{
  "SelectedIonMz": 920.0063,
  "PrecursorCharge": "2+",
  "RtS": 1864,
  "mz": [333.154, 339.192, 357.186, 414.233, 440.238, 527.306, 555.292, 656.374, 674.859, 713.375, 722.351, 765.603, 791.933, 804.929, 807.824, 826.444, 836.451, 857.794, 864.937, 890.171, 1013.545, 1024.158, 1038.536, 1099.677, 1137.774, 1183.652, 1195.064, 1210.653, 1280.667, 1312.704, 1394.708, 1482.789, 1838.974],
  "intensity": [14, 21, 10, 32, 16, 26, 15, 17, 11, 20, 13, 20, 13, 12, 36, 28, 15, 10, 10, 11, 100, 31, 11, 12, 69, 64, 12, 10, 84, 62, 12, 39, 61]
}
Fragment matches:
1013.545: y9
1183.652: y11
1312.704: y12
1482.789: y14
414.233: b4
527.306: b5
656.374: b6
713.375: b7
1038.536: b10
826.444: y16-NH3 2+
Peptide call: (cam)-LSVGIEGLPDIIADLEK
Estimated confidence: low
Measured neutral mass: 1837.998 Da

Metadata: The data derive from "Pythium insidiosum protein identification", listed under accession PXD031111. The sample is from Pythium sp. PV So7. Sample details: strain: Pi-S; material: cell-free culture filtrate; medium: Sabouraud dextrose broth; time: 7 days; treatment: 37 °C (body temperature). Protease: trypsin. Note that the instrument was Bruker Daltonics micrOTOF series.